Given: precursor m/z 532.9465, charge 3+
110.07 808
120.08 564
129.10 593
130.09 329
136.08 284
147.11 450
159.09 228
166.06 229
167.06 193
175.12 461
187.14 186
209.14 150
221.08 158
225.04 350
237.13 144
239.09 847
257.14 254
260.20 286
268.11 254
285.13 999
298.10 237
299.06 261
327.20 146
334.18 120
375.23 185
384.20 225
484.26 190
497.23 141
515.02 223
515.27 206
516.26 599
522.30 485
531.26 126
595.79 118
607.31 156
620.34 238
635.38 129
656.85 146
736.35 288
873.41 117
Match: FHVLNIHTMDELK
Estimated confidence: 0.99
Competing matches: none
Calculated mass: 1595.8130 Da
Matched intensity: 45%
Cleavages seen: 6 of 12
Protein's organism: Phaffia rhodozyma
Precursor neutral mass: 1595.818 Da
Residues the ladder does not order: F1-H2, L4-I6, T8-E11
Peak annotations:
- y1, 147.11
- y2, 260.20
- y6, 736.35
- y7, 873.41
- y10(2+), 607.31
- y11(2+), 656.85
- b2, 285.13
- b3, 384.20
- y1-H2O, 129.10
- y1-NH3, 130.09
- b10-H2O(2+), 595.79
- a2, 257.14
- internal VLN, 327.20
- H immonium, 110.07
- F immonium, 120.08

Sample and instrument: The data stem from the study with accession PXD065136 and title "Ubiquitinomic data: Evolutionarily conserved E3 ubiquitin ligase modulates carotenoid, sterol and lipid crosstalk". Material from Phaffia rhodozyma was analysed. The sample: strain: CBS 6938; genotype: wild type; material: cells; time: 12 h culture; extract: K-ε-GG ubiquitin remnant peptide enrichment. The proteins had been digested by trypsin. The measurements used Q Exactive HF-X as the mass spectrometer and HCD for fragmentation.